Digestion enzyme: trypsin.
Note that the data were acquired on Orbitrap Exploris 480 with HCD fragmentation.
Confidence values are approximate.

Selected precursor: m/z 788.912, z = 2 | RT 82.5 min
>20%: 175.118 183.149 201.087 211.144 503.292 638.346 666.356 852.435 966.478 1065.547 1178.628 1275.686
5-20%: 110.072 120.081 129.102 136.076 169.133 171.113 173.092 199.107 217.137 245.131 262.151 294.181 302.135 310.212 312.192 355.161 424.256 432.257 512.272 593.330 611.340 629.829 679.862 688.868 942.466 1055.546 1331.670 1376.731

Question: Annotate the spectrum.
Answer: imm(Y) at 136.076; AV internal at 171.113; a2 at 173.092; y1 at 175.118; PL-CO internal at 183.149; TP internal at 199.107; b2 at 201.087; PL internal at 211.144; y2 at 262.151; TPL-H2O internal at 294.181; b3 at 302.135; PLV internal at 310.212; TPL internal at 312.192; PLVN internal at 424.256; y4 at 432.257; y5 at 503.292; b5 at 512.272; b6-H2O at 593.330; b6 at 611.340; y11-NH3^2 at 629.829; y11^2 at 638.346; y6 at 666.356; y12-H2O^2 at 679.862; y12^2 at 688.868; y7 at 852.435; y8 at 966.478; y9 at 1065.547; y10 at 1178.628; y11 at 1275.686; y12 at 1376.731

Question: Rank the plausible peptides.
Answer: AETPLVNWYAAVSR
Assignment confidence: 0.99

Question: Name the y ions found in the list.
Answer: y1, y2, y4, y5, y6, y7, y8, y9, y10, y11 and y12.

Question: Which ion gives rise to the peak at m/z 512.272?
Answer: The peak at m/z 512.272 is b5: the first 5 residues (AETPL), charge 1+.